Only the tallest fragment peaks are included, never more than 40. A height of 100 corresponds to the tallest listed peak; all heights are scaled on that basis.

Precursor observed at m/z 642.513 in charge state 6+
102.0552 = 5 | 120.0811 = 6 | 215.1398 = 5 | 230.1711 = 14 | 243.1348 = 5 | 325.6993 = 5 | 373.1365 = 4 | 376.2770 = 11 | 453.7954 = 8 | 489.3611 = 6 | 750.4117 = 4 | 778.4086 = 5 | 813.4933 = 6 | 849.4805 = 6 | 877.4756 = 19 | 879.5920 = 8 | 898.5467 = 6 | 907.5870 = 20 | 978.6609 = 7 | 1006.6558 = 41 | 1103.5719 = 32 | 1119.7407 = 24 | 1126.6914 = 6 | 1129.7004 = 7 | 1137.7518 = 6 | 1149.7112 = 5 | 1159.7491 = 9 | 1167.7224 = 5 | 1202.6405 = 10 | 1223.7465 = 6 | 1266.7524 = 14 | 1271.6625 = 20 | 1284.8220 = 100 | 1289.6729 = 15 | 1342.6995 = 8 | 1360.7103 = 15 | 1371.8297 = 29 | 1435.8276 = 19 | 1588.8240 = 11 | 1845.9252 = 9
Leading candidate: [+229.1629]-RDNYVPEVSALDQEIIEVDPDTK[+229.1629]EM[+15.9949]LK[+229.1629] (fairly high, 90%)
PTMs: a TMT 6/10/11-plex tag on the N-terminus, a TMT 6/10/11-plex tag on K23, oxidation on M25 and a TMT 6/10/11-plex tag on K27
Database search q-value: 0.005
Measured neutral mass: 3849.034 Da
Order not shown by the fragments: R1-Y4, P6-E7, L11-D12, Q13-E14, I15-D19, P20-D21, T22-M25
Peak annotations: [(376.2770, "y1"), (489.3611, "y2"), (1223.7465, "y6"), (1435.8276, "y8"), (778.4086, "b4"), (877.4756, "b5"), (1103.5719, "b7"), (1202.6405, "b8"), (1289.6729, "b9"), (1360.7103, "b10"), (1588.8240, "b12"), (1845.9252, "b14"), (1159.7491, "y6-CH4SO"), (1371.8297, "y8-CH4SO"), (1271.6625, "b9-H2O"), (1342.6995, "b10-H2O"), (750.4117, "a4"), (849.4805, "a5"), (373.1365, "DQE internal"), (102.0552, "immonium E"), (230.1711, "whole tag")]

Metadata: The sample analysed here came from Homo sapiens. Experimental condition: strain: iPSC line with NKX2-1 GFP and SFTPC tdTomato reporters; material: iPSC-derived alveolar epithelial type 2 cells; genotype: doxycycline-inducible KRAS G12D in AAVS1; extract: whole proteome; tmt mix: doxycycline vs vehicle. The enzyme used for digestion was trypsin. Spectra from Q Exactive HF-X. Processing: isotope clusters collapsed and converted to charge 1; other peaks left as measured.